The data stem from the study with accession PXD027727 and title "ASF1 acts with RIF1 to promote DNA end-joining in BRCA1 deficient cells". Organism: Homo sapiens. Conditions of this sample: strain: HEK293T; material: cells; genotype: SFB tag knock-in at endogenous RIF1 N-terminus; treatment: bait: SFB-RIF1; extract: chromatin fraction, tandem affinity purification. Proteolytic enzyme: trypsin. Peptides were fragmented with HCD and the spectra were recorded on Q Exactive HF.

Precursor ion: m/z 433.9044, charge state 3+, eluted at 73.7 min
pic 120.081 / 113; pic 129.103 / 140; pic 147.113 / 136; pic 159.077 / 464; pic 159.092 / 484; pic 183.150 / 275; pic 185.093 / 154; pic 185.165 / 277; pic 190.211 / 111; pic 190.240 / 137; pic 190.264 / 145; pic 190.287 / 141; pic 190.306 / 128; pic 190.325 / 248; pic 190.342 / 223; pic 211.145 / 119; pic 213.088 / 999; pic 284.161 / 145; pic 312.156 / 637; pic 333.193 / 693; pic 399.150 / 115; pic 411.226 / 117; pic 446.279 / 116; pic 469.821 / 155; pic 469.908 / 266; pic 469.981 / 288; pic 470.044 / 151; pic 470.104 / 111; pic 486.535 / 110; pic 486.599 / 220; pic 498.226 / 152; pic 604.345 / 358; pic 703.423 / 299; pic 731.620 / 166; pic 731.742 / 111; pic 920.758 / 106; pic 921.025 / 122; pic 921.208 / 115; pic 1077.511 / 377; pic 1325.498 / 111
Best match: DAPDVVVSAIWK (prob. 0.99)
Molecular formula: C60H94N14O18
Precursor mass error: +3.3 ppm
Intensity explained: 40%
Backbone bonds with an ion: 7 of 11
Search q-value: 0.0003
Source protein: Telomere-associated protein RIF1 (RIF1, Q5UIP0)
Measured neutral mass: 1298.691 Da
Ion assignments: 147.11: y1 +K | 333.19: y2 +W | 446.28: y3 +I | 604.35: y5 +SA | 703.42: y6 +V | 399.15: b4 | 498.23: b5 +V | 129.10: y1-H2O | 159.08: a2 | 312.16: PDV internal | 411.23: PDVV internal | 159.09: imm W